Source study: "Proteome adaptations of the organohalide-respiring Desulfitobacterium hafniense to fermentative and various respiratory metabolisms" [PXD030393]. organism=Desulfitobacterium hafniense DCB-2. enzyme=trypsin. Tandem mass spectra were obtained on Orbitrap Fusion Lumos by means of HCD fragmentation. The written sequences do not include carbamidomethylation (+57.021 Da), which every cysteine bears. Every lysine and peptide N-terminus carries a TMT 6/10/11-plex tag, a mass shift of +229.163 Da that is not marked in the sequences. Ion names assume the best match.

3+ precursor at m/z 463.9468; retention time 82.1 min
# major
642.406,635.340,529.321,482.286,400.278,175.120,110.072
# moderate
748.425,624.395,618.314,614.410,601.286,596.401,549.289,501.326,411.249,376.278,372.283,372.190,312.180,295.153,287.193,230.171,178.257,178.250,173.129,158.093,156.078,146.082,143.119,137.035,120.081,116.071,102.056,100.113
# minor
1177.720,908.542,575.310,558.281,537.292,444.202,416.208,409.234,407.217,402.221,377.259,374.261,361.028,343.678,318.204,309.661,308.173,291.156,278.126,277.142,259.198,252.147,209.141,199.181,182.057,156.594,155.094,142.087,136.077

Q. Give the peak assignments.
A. {"175.120": "y1 +R", "312.180": "y2 +H", "156.594": "y2++", "411.249": "y3 +V", "482.286": "y4 +A", "635.340": "y5 +H[Oxidation]", "748.425": "y6 +I", "287.193": "b1 +G", "400.278": "b2 +L", "529.321": "b3 +E", "642.406": "b4 +L", "908.542": "b6 +IH[Oxidation]", "158.093": "y1-NH3", "295.153": "y2-NH3", "618.314": "y5-NH3", "309.661": "y5-NH3++", "624.395": "b4-H2O", "259.198": "a1", "372.283": "a2", "501.326": "a3", "614.410": "a4", "308.173": "internal AVH", "102.056": "E immonium", "110.072": "H immonium", "230.171": "whole tag"}

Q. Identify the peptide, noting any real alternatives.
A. GLELIH[Oxidation]AVHR (probable)